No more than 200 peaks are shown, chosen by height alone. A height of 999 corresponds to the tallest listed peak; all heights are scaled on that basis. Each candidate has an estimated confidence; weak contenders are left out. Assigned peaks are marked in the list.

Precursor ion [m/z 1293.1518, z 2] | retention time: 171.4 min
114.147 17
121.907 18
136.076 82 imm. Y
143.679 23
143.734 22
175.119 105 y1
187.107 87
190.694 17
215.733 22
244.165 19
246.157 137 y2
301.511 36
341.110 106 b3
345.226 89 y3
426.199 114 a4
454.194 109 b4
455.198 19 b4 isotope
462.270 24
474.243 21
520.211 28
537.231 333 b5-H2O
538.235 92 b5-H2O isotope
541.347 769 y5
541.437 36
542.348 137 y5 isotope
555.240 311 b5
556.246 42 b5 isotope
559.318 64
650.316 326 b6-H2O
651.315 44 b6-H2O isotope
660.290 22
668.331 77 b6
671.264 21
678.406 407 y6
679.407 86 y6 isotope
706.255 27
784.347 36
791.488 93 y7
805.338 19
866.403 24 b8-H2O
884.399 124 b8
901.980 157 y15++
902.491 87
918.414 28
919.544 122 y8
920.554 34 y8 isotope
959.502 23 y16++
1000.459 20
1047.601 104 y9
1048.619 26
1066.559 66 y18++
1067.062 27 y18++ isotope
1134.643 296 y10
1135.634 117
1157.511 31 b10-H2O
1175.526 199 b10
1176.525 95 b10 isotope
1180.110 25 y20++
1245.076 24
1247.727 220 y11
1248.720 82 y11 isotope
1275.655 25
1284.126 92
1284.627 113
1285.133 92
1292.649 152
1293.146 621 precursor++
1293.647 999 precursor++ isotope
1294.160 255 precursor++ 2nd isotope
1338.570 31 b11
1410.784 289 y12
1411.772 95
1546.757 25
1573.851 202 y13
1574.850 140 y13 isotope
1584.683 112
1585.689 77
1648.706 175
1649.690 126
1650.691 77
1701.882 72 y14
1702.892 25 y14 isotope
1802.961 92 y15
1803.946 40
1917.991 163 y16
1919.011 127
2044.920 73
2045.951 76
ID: [Gln->pyro-Glu]-QDNLTIDTQYYLSQQIHPVVAR (confidence 99%)
PTMs: cyclisation to pyroglutamate on the N-terminus
Formula: C115H177N31O37
Calculated monoisotopic mass: 2584.2922 Da
Intensity explained: 77%
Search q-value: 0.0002
Neutral mass: 2584.289 Da
Stretches of unproven order: Q1-D2, P18-V19

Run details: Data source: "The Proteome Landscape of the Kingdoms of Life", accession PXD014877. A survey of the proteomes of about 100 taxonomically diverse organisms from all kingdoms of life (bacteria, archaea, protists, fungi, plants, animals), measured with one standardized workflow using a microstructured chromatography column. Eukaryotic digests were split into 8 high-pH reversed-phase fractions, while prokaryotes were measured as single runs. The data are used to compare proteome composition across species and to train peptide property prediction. The sample: organism: Gallus gallus; fraction: high-pH fraction 7. Digestion enzyme: trypsin. Spectra from Q Exactive, fragmentation method HCD.